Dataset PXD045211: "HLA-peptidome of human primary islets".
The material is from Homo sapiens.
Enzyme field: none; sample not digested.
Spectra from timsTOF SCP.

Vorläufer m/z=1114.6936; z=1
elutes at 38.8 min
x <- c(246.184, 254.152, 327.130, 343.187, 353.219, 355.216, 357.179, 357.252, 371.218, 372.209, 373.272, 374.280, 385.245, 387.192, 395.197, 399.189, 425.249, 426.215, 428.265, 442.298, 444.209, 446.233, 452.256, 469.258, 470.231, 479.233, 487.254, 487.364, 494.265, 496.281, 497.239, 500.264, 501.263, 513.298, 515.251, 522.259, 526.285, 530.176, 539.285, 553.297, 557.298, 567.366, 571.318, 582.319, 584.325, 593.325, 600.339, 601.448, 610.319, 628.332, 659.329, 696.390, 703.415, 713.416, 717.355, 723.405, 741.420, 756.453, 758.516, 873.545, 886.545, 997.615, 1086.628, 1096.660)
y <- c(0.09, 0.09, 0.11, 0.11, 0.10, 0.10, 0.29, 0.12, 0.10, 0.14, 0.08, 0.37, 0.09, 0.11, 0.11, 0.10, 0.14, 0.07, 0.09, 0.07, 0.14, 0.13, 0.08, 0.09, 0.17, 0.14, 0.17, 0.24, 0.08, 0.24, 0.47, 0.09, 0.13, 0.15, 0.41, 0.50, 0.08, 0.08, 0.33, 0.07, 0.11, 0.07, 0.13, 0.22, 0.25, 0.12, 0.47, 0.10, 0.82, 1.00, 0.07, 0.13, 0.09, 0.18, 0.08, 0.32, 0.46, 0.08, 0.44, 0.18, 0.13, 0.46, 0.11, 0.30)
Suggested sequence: GLADASLLKKV
Match confidence: confident
Modifications: none; Explained intensity: 52%; Bonds covered: 7 of 10; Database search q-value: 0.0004; Source protein: Ataxin-10 (ATXN10, Q9UBB4); Position in protein: 443-453
What each peak is: y2+ 246.18 | b4+ 357.18 | y3+ 374.28 | int ASLL 385.25 | int DASL 387.19 | a6+ 487.25 | y4+ 487.36 | b6-H2O+ 497.24 | b6+ 515.25 | a7+ 600.34 | b7-H2O+ 610.32 | b7+ 628.33 | a8+ 713.42 | b8-H2O+ 723.41 | b8+ 741.42 | y7+ 758.52 | y8+ 873.55 | b10+ 997.62